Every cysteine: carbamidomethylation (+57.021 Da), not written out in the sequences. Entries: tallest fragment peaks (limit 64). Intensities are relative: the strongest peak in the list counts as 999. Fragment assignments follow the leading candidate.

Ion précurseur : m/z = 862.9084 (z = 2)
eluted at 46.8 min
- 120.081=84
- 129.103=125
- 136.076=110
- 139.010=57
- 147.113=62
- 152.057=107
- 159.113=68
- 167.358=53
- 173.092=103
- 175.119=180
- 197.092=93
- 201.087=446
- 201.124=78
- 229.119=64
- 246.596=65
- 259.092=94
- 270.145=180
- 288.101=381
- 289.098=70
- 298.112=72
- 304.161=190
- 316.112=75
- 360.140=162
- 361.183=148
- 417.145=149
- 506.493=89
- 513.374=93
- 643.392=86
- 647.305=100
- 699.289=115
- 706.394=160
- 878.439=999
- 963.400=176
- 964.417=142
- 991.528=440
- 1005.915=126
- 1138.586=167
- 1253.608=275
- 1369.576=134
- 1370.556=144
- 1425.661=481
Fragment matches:
120.081 → imm. F
173.092 → a2
175.119 → y1
201.087 → b2
201.124 → int. EV-CO
229.119 → int. EV
304.161 → y2
361.183 → y3
706.394 → y6
878.439 → y8
991.528 → y9
1138.586 → y10
1253.608 → y11
1425.661 → y13
Peptide candidates:
* AEVGDDFLGDFVVGER (very strong, 99%)
Mods: none | Mass error: -1.8 ppm | Species: Homo sapiens

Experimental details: Species of origin: Homo sapiens. The sample: run type: fraction series; strain: MHCC97H; material: cells; health: hepatocellular carcinoma; method: Q Exactive, data-dependent LC-MS/MS; fraction: fraction 1. How were the ions fragmented? By HCD.